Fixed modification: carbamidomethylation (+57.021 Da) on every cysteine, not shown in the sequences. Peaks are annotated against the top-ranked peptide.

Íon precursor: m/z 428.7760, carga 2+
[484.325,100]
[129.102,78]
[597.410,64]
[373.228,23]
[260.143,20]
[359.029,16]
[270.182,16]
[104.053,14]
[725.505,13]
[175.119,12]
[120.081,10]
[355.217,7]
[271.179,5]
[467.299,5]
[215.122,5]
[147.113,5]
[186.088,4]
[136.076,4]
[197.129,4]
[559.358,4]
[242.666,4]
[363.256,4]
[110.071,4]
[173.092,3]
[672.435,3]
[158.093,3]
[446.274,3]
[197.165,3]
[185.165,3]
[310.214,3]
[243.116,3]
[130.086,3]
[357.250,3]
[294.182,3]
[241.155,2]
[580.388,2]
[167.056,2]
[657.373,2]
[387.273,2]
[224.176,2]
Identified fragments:
175.119	y1
387.273	y3
484.325	y4
242.666	y4++
597.410	y5
725.505	y6
363.256	y6++
260.143	b2
373.228	b3
158.093	y1-NH3
271.179	y2-NH3
467.299	y4-NH3
580.388	y5-NH3
243.116	b2-NH3
355.217	b3-H2O
197.129	internal PV
310.214	internal LPV
104.053	imm. M
Likeliest peptide: MKLPVIR, high, 99%
Modifications: none | Formula: C39H73N11O8S | Calculated mass: 855.5364 Da | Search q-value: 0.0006 | Precursor neutral mass: 855.537 Da | Residues whose order the peaks leave open: V5-I6

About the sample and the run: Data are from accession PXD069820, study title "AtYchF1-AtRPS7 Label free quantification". Source species: Arabidopsis thaliana. Experimental condition: material: whole seedlings; time: 11 days old. Proteins were subjected to digestion with trypsin. Instrument: Orbitrap Fusion Lumos, HCD.